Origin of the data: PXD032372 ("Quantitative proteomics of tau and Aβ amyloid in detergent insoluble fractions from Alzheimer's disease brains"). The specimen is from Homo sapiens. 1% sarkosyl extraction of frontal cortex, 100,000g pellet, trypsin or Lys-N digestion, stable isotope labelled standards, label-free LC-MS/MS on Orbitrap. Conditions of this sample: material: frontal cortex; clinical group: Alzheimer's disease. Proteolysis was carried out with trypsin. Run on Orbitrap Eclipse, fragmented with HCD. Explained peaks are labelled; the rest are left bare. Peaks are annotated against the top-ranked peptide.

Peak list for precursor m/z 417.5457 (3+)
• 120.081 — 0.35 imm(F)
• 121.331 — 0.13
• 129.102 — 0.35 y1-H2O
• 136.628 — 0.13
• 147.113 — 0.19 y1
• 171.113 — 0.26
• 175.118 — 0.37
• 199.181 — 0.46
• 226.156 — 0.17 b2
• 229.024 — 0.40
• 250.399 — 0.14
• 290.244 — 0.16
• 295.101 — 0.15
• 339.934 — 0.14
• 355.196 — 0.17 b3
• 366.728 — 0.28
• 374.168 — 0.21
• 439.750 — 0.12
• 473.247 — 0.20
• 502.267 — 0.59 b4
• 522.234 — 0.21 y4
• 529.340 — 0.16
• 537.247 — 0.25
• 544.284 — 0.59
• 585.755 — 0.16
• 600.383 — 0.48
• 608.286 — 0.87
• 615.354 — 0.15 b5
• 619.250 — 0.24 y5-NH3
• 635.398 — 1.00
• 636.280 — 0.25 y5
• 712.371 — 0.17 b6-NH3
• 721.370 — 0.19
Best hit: KPEFINC[+57.0215]QSK
Confidence: 99%
Modified residues: carbamidomethylation on C7
Monoisotopic mass: 1249.6125 Da
Precursor mass error: +2.2 ppm
Share of listed intensity explained: 29%
Backbone bonds with an ion: 6 of 9
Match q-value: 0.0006
Source protein: Syntaxin-binding protein 6 (STXBP6, Q8NFX7)
Location: 138-147
Measured neutral mass: 1249.615 Da